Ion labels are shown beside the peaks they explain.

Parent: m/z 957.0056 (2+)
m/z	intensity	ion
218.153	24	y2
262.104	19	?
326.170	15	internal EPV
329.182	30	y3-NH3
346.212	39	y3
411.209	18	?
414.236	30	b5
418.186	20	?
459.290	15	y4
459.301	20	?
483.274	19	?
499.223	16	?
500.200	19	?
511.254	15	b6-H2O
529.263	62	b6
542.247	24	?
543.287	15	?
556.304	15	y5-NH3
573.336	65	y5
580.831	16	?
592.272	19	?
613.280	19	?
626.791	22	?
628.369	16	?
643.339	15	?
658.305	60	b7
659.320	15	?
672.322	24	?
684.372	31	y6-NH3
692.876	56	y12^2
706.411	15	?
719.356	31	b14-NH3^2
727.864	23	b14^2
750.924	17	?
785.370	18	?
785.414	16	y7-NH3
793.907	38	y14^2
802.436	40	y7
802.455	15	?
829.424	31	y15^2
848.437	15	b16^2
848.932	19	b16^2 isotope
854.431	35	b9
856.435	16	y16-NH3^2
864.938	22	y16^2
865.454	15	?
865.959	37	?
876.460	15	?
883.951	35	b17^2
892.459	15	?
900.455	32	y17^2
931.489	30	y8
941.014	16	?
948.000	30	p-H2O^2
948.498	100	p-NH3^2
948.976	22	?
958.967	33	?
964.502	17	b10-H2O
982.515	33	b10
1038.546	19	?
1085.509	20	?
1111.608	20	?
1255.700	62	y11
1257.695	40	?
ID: LAAASDEPVKETQNLQAK
How sure: 0.99
Also possible: -
PTMs: none; Molecular formula: C81H137N23O30; Calculated mass: 1911.9902 Da; Mass error: +3.4 ppm; Protein: Spectrin alpha chain (EDS130_LOCUS7387, A0A813WB21); Precursor neutral mass: 1911.997 Da

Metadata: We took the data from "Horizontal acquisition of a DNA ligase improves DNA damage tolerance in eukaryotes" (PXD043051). Species sampled: Adineta vaga. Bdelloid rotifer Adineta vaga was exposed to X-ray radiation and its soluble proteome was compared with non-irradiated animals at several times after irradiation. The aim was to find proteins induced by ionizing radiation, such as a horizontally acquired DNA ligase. The sample: material: whole animal soluble protein extract. Digestion: trypsin. Data acquired on timsTOF Pro.